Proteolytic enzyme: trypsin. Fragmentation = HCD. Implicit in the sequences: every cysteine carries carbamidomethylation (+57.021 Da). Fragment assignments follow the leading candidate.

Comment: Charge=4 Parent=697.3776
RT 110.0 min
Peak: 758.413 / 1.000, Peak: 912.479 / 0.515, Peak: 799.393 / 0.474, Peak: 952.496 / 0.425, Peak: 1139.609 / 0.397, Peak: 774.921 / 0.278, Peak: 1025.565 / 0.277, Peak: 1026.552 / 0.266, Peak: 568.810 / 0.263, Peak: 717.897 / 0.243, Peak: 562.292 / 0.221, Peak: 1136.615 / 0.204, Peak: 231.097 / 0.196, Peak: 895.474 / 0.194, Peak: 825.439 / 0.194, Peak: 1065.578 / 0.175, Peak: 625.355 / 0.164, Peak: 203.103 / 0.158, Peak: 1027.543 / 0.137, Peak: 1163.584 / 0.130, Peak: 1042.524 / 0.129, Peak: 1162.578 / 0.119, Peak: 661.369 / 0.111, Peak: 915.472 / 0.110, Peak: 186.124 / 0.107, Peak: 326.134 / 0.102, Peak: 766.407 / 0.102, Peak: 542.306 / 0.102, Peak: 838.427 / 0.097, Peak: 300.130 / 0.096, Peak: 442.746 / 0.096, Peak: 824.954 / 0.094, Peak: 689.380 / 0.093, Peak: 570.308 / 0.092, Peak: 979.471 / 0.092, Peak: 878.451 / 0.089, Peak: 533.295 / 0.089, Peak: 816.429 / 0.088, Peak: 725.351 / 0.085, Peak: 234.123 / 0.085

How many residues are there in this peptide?
Length: 28 residues.

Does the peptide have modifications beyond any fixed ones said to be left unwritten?
No, none to report.

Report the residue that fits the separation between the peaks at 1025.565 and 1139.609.
The spacing of 114.044 matches asparagine (N), whose residue mass is 114.043.

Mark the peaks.
int NGGA: 300.130
y11²⁺: 533.295
y6: 562.292
y12²⁺: 568.810
b10²⁺: 570.308
y13²⁺: 625.355
y7: 661.369
y15²⁺: 689.380
y16²⁺: 717.897
y8: 758.413
y17-NH3²⁺: 766.407
y17²⁺: 774.921
b7: 799.393
y9-NH3: 878.451
y9: 895.474
b8: 912.479
y10: 952.496
b9: 1025.565
y11: 1065.578
y12: 1136.615
b10: 1139.609

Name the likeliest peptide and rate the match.
IGEIRDDILNVNGGAIALGHPVGATGTR 0.99

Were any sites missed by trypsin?
The number of missed sites is 1: after R5.

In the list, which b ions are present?
b7, b8, b9 and b10.

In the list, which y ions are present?
y6, y7, y8, y9, y10, y11, y12, y13, y15, y16 and y17.

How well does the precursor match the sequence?
Error in ppm: -0.8 (calculated m/z 697.3781).